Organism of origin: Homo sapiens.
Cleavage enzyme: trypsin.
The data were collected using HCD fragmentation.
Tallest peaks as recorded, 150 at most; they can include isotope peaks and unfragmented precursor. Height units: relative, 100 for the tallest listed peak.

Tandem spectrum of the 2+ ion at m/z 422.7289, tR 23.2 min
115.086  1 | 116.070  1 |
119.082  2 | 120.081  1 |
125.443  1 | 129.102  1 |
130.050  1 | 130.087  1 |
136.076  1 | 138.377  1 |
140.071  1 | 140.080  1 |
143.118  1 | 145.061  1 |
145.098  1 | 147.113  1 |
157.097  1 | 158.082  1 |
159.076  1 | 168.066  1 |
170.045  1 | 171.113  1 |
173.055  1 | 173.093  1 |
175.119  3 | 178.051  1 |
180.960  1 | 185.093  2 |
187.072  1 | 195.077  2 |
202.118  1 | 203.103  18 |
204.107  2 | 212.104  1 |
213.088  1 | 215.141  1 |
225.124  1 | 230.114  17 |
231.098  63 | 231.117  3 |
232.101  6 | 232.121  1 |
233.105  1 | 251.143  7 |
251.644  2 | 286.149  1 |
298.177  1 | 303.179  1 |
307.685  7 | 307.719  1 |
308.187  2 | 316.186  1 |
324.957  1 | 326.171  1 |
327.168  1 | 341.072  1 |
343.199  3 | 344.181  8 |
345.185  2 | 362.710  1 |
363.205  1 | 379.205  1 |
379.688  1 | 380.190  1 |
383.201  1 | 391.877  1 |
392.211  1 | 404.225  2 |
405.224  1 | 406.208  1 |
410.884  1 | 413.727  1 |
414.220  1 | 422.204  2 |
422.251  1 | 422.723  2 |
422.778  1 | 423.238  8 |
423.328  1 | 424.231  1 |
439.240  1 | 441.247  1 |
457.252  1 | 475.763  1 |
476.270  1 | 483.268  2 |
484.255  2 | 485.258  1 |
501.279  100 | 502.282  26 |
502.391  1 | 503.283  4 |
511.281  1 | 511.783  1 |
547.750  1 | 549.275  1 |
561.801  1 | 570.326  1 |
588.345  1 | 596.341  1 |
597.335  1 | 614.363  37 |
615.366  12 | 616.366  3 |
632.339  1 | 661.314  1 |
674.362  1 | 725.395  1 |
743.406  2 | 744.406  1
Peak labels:
| m/z | ion |
|---|---|
| 501.279 | y(4)+ |
| 231.098 | b(2)+ |
| 614.363 | y(5)+ |
| 502.282 | y(4)+ isotope |
| 203.103 | a(2)+ |
| 230.114 | int(TQ) |
| 615.366 | y(5)+ isotope |
| 344.181 | b(3)+ |
| 251.143 | y(4)++ |
| 307.685 | y(5)++ |
| 232.101 | b(2)+ isotope |
| 503.283 | y(4)+ 2nd isotope |
| 616.366 | y(5)+ 2nd isotope |
| 175.119 | y(1)+ |
| 231.117 | int(TQ) isotope |
| 404.225 | y(3)+ |
| 484.255 | y(4)-NH3+ |
| 308.187 | y(5)++ isotope |
| 251.644 | y(4)++ isotope |
| 204.107 | a(2)+ isotope |
| 483.268 | y(4)-H2O+ |
| 743.406 | y(6)+ |
| 345.185 | b(3)+ isotope |
| 413.727 | p-H2O++ |
| 213.088 | b(2)-H2O+ |
| 405.224 | y(3)+ isotope |
| 326.171 | b(3)-H2O+ |
| 212.104 | int(TQ-H2O) |
| 316.186 | a(3)+ |
| 744.406 | y(6)+ isotope |
| 725.395 | y(6)-H2O+ |
| 303.179 | y(2)+ |
| 485.258 | y(4)-NH3+ isotope |
| 232.121 | int(TQ) 2nd isotope |
| 597.335 | y(5)-NH3+ |
| 327.168 | int(PTQ) |
| 414.220 | p-NH3++ |
| 202.118 | int(TQ-CO) |
| 233.105 | b(2)+ 2nd isotope |
| 286.149 | y(2)-NH3+ |
| 363.205 | y(6)-H2O++ |
Best candidate: TQ[Deamidated]IPTQR (0.99)
Elemental formula: C35H61N11O13 | Calculated monoisotopic mass: 843.4450 Da | Precursor error: -2.1 ppm | Share of listed intensity explained: 88% | Cleavages seen: 6 of 6 | Protein: Proteasome subunit alpha type-1 (PSMA1, P25786) | Stretches of unproven order: none